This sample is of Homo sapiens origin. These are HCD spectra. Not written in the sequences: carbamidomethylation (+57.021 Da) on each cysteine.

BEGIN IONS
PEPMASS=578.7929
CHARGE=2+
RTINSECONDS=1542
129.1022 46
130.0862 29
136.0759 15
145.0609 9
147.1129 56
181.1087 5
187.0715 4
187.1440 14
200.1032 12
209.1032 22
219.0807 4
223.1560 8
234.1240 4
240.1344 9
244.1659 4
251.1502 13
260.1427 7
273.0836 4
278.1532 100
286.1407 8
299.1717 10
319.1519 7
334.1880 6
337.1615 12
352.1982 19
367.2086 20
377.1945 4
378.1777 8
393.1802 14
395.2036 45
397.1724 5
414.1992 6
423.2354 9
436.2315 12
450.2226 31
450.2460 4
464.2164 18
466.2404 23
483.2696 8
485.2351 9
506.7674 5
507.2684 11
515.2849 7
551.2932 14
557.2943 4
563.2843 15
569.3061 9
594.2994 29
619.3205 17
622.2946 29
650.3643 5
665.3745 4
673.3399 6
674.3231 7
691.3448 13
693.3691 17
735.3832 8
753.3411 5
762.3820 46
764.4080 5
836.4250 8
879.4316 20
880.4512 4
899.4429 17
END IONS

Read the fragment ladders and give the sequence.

Precursor m/z 578.7929, charge 2+, neutral mass 1155.571 Da.

From a start of water plus a proton (19.018), the y ions read from the C-terminal end:
y1 147.1129: +128.0951 = K
y2 278.1532: +131.0403 = M
y3 393.1802: +115.0270 = D
y4 464.2164: +71.0362 = A
y5 563.2843: +99.0679 = V
y6 691.3448: +128.0605 = Q
y7 762.3820: +71.0372 = A
y8 899.4429: +137.0609 = H
Going from the last y ion to the whole peptide (MH+): 257.14 = a gap, perhaps A + W, or E + K, or R + T

b series, read from the N-terminus, starting from a proton (1.007):
b? 145.0609: +144.0536 = a gap, perhaps G + S
b? 395.2036: +250.1427 = a gap, perhaps H + L/I
b? 466.2404: +71.0368 = A
b? 594.2994: +128.0590 = Q
b? 693.3691: +99.0697 = V
b? 764.4080: +71.0389 = A
b? 879.4316: +115.0236 = D
Mass difference, last b ion to MH+ minus H2O: 259.14 = a gap, perhaps K + M

Given the precursor mass, the b ion at 145.0609 and the y ion at 899.4429 break bonds that are 113.08 apart: L/I

These singly charged ions give only part of the sequence: (144.0536 Da)LHAQVADMK. Any L could be I.

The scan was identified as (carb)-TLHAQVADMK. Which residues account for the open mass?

(carb)-T accounts for the 144.0536 gap (calc. 144.053).
Total: 1155.571 Da calculated, 1155.571 Da from the precursor.

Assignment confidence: very strong, 99%
What each peak is: 147.1129 is y1, 278.1532 is y2, 393.1802 is y3, 464.2164 is y4, 563.2843 is y5, 691.3448 is y6, 762.3820 is y7, 899.4429 is y8, 450.2226 is y8^2, 506.7674 is y9^2, 145.0609 is b1, 395.2036 is b3, 466.2404 is b4, 594.2994 is b5, 693.3691 is b6, 764.4080 is b7, 879.4316 is b8, 129.1022 is y1-18, 130.0862 is y1-17, 260.1427 is y2-18, 673.3399 is y6-18, 674.3231 is y6-17, 240.1344 is b2-18, 377.1945 is b3-18, 367.2086 is a3, 665.3745 is a6, 181.1087 is int. HA-28, 187.0715 is int. AD, 200.1032 is int. AQ, 209.1032 is int. HA, 223.1560 is int. LH-28, 251.1502 is int. LH, 286.1407 is int. VAD, 299.1717 is int. AQV, 337.1615 is int. HAQ, 414.1992 is int. QVAD, 436.2315 is int. HAQV, 450.2460 is int. LHAQ